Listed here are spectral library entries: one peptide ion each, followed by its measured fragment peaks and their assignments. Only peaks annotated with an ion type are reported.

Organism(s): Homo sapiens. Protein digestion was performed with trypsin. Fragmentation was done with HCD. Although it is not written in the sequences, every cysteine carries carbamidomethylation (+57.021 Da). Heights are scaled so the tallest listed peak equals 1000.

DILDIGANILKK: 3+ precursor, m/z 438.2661
201.123 : 1000 (a2); 743.478 : 201 (y7); 229.118 : 181 (b2); 129.102 : 141 (y1-H2O); 356.193 : 95 (IGAN internal); 275.208 : 65 (y2)
147.113 : 63 (y1); 243.110 : 56 (GAN internal); 856.562 : 51 (y8); 130.086 : 49 (y1-NH3); 242.187 : 45 (LK internal); 388.291 : 41 (y3)
615.420 : 35 (y5); 971.585 : 30 (y9); 686.452 : 28 (y6); 428.785 : 23 (y8 2+); 372.243 : 22 (y7 2+); 228.134 : 21 (NI internal)
501.374 : 20 (y4); 299.171 : 20 (ANI internal); 171.113 : 17 (IG internal); 286.141 : 16 (DIG internal); 186.087 : 16 (AN internal); 341.218 : 15 (NIL internal)
257.197 : 14 (y2-H2O)
Confidence: very strong, 99%

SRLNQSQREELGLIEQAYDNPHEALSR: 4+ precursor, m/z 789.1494
756.398 : 1000 (b13 2+); 809.425 : 743 (y7); 877.462 : 742 (b15 2+); 200.139 : 737 (LN-CO internal); 136.076 : 719 (immonium Y); 575.314 : 679 (y5)
812.941 : 676 (b14 2+); 405.216 : 512 (y7 2+); 356.690 : 483 (y6 2+); 941.494 : 454 (b16 2+); 1116.058 : 436 (b19 2+); 228.134 : 433 (LN internal)
977.010 : 425 (b17 2+); 175.119 : 408 (y1); 712.372 : 401 (y6); 699.857 : 389 (b12 2+); 785.388 : 381 (precursor-NH3 4+ 13C2); 446.271 : 346 (y4)
785.144 : 342 (precursor-NH3 4+ 13C); 1038.496 : 303 (y9); 101.071 : 291 (immonium Q); 923.466 : 280 (y8); 1173.085 : 245 (b20 2+); 110.072 : 244 (immonium H)
1201.557 : 221 (y10); 235.120 : 188 (PH internal); 614.808 : 171 (b10 2+); 1164.557 : 166 (b20-NH3 2+); 102.055 : 166 (immonium E); 183.113 : 146 (LS-H2O internal)
784.889 : 131 (precursor-NH3 4+); 201.123 : 131 (LS internal); 691.341 : 123 (b12-NH3 2+); 262.151 : 123 (y2)
Confidence: very strong, 99%

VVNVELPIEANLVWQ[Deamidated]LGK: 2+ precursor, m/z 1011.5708
1368.753 : 1000 (y12); 313.186 : 375 (b3); 541.297 : 216 (b5); 214.118 : 186 (VN internal); 632.341 : 183 (y5); 1481.839 : 164 (y13)
343.161 : 156 (NVE internal); 442.226 : 150 (VNVE internal); 1610.873 : 133 (y14); 412.257 : 132 (b4); 638.353 : 119 (PIEANL internal); 654.382 : 113 (b6)
456.245 : 95 (NVEL internal); 199.144 : 88 (b2); 186.123 : 88 (y2-H2O); 1158.615 : 85 (y10); 1029.588 : 84 (y9); 731.417 : 78 (y6)
342.205 : 77 (VEL internal); 171.149 : 77 (a2); 317.218 : 74 (y3); 637.356 : 70 (b6-NH3); 384.262 : 66 (a4); 958.539 : 65 (y8)
314.171 : 64 (IEA internal); 684.883 : 62 (y12 2+); 204.134 : 60 (y2); 524.269 : 59 (b5-NH3); 229.118 : 55 (VE internal); 411.222 : 51 (PIEA internal)
243.134 : 42 (EL internal); 446.263 : 41 (y4); 1271.710 : 40 (y11); 844.487 : 40 (y7); 732.410 : 38 (y13-H2O 2+); 1350.741 : 34 (y12-H2O)
340.187 : 33 (ELP internal)
Confidence: very strong, 99%

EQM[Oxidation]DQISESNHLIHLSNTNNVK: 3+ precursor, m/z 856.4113
903.959 : 1000 (y16 2+); 110.072 : 496 (immonium H); 960.501 : 365 (y17 2+); 387.134 : 360 (b3-H2O); 1026.533 : 348 (y9); 502.161 : 273 (b4-H2O)
240.098 : 272 (b2-H2O); 776.389 : 228 (y7); 630.220 : 216 (b5-H2O); 1082.043 : 214 (y19 2+); 889.475 : 199 (y8); 258.109 : 189 (b2)
1139.620 : 187 (y10); 1156.062 : 178 (y20 2+ 13C); 519.187 : 170 (QM[Oxidation]DQ internal); 391.128 : 169 (QM[Oxidation]D internal); 129.103 : 158 (y1-H2O); 147.113 : 157 (y1)
1016.017 : 152 (y18-NH3 2+); 895.451 : 151 (y16-NH3 2+); 795.920 : 147 (y14 2+); 850.408 : 123 (precursor-H2O 3+); 1025.031 : 123 (y18 2+ 13C); 860.444 : 123 (y15 2+)
1123.565 : 108 (y20-CH4SO 2+); 223.156 : 103 (HL-CO internal); 1155.564 : 101 (y20 2+); 263.070 : 101 (M[Oxidation]D internal); 513.769 : 100 (y9 2+); 251.151 : 97 (HL internal)
743.301 : 94 (b6-H2O); 1024.536 : 78 (y18 2+); 951.988 : 76 (y17-NH3 2+); 1073.534 : 67 (y19-NH3 2+); 894.952 : 67 (y16-H2O 2+)
Confidence: very strong, 99%